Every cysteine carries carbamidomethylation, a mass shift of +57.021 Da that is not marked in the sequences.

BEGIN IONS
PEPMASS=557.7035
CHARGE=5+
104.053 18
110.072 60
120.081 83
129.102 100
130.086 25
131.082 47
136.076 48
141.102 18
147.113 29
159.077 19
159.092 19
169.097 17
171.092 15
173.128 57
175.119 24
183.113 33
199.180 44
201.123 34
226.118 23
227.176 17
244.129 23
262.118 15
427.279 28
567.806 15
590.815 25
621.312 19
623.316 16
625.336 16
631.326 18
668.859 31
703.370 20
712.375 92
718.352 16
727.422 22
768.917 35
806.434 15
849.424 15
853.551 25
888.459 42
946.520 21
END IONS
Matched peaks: {"147.113": "y1 +K", "946.520": "y9", "590.815": "y11²⁺ +YA", "668.859": "y13²⁺ +GV", "712.375": "y14²⁺ +S", "768.917": "y15²⁺ +L", "201.123": "b2 +LS", "129.102": "y1-H2O", "130.086": "y1-NH3", "703.370": "y14-H2O²⁺", "183.113": "b2-H2O", "173.128": "a2", "131.082": "internal SA-CO", "141.102": "internal AP-CO", "159.077": "internal SA", "169.097": "internal AP", "199.180": "internal LL-CO", "226.118": "internal AGP", "227.176": "internal LL", "244.129": "internal DK", "621.312": "internal PSHWL", "110.072": "imm H", "136.076": "imm Y", "159.092": "imm W"}
Best match: LSAPSHWLLDKLSGVYAPRPSAGPHK
Confidence: strong, 90%
Runners-up: nothing close
Mods: none; Chemical formula: C128H198N36O34; Precursor error: -2.2 ppm; Bond coverage: 7 of 25; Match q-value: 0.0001; Protein match: 40S ribosomal protein S4 (NCU02181, Q7SE03); Location: 12-37; Organism: Neurospora crassa; Residues the ladder does not order: L1-S2, A3-K11, G14-V15, Y16-A17, P18-H25

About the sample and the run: The material is from Neurospora crassa. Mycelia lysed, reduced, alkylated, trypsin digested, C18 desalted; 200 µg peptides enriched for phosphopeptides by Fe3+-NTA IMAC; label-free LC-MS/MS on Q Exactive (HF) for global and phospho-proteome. The sample: strain: FGSC 2489; genotype: wild type; medium: Vogel's salts, pre-grown on 2% sucrose; treatment: glucomannodextrins; dose: 2 mM; time: 2 minute. Proteolytic enzyme: trypsin.